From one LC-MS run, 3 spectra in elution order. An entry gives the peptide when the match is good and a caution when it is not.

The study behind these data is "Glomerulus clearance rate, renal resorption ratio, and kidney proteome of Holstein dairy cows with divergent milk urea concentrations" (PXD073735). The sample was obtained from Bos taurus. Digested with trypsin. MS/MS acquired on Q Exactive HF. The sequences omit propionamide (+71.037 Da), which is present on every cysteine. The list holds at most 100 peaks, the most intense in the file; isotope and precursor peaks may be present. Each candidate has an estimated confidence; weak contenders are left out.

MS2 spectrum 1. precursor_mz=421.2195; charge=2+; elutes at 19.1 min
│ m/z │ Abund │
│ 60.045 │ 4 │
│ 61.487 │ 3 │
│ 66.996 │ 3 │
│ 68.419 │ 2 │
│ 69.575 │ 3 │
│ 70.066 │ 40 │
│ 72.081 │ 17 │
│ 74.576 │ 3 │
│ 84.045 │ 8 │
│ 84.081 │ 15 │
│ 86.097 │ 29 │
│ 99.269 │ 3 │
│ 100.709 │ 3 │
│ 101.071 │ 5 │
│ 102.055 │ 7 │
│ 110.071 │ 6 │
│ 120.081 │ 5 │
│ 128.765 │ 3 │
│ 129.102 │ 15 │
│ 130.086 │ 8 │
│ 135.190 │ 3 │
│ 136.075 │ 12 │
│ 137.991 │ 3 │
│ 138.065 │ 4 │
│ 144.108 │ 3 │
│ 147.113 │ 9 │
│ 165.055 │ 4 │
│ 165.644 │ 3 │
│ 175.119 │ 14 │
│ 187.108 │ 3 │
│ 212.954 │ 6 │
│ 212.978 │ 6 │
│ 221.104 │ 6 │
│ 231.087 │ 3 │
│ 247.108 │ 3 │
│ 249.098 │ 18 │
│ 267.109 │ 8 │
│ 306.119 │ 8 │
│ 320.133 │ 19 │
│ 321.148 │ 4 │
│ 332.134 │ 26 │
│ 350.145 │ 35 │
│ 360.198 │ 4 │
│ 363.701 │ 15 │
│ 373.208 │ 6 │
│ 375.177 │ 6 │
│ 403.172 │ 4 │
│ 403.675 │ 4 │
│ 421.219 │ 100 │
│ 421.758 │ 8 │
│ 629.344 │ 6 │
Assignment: unknown

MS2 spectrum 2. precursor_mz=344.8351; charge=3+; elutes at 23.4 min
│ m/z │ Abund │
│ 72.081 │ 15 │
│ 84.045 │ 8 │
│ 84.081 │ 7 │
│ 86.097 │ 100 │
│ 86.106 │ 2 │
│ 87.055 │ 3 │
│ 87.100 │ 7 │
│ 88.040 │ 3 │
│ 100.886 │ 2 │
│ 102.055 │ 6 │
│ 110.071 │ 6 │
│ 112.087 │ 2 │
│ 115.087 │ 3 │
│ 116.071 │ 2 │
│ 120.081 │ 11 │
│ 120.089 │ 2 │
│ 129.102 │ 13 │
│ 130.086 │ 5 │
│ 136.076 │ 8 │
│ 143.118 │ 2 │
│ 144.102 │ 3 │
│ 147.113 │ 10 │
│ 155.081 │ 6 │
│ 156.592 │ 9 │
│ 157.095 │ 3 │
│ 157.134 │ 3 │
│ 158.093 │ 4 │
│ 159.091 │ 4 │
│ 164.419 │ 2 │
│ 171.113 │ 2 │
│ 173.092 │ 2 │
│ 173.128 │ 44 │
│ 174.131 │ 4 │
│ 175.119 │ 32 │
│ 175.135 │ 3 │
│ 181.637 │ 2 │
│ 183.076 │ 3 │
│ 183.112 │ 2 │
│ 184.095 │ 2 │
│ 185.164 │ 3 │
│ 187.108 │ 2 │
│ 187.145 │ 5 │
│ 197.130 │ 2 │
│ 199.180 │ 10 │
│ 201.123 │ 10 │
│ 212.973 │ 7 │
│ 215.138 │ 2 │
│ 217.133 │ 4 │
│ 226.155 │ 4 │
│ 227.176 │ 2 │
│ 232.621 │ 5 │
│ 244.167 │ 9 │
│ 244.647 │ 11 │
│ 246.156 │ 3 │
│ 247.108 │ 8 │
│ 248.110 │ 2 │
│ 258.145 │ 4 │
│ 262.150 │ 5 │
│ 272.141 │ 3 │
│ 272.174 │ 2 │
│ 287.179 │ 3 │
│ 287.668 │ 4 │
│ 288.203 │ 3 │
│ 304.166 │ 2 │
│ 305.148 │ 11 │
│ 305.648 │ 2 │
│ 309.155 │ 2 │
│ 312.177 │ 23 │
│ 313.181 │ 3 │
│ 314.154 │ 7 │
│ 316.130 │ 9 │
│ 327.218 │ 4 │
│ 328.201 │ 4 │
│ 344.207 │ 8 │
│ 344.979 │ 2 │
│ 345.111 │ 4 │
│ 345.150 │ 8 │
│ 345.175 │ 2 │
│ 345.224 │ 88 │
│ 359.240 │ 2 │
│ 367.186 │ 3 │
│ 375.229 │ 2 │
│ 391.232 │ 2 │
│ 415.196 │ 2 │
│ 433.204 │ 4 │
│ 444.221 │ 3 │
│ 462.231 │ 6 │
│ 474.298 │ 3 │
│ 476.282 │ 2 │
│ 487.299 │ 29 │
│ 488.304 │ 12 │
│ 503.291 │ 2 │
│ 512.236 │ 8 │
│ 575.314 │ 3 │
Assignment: not identified

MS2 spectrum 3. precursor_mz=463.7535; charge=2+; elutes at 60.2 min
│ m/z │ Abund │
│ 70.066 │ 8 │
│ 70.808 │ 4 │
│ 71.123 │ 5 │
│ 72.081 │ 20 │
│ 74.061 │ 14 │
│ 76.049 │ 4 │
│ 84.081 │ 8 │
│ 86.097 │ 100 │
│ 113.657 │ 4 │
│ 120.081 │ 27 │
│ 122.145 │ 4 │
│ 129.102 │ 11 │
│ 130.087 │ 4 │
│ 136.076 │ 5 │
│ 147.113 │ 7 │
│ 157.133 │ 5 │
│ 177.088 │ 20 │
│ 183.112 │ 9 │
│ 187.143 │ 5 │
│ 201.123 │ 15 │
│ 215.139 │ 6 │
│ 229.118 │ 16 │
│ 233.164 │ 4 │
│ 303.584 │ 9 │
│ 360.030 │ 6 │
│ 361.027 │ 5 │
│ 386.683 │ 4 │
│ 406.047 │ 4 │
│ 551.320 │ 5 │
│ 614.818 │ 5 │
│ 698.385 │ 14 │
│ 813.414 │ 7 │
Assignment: no confident match